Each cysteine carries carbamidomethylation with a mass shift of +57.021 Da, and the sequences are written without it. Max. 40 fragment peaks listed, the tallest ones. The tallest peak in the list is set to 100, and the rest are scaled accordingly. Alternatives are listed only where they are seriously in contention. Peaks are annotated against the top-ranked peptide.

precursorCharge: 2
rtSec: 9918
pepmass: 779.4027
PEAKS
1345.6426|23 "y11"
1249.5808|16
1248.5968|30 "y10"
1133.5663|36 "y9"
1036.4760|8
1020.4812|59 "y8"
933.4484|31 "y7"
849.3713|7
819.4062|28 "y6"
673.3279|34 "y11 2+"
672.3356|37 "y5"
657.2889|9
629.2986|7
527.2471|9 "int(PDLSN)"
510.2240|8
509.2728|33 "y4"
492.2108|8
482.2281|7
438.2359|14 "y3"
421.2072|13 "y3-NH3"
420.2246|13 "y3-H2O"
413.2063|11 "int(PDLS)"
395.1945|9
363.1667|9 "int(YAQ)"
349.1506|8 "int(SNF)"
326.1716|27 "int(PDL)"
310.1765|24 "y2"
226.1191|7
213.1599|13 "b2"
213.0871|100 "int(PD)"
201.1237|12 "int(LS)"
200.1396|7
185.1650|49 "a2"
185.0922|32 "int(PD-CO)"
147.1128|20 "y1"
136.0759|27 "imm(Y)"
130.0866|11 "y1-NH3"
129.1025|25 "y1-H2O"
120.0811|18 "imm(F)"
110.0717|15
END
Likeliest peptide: LVPDLSNFYAQYK
Estimated probability: 99%
Modified residues: none | Molecular formula: C74H108N16O21 | Precursor error: +2.2 ppm | Explained intensity: 88% | Cleavages seen: 11 of 12 | Stretches of unproven order: L1-V2

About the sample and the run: Sample origin: Homo sapiens. Recorded for this sample: material: colon mucosa biopsy; clinical group: rheumatoid arthritis, gastrointestinal healthy; method: label-free LC-MS/MS, Q Exactive Plus, positive DDA. Method used for fragmentation: HCD.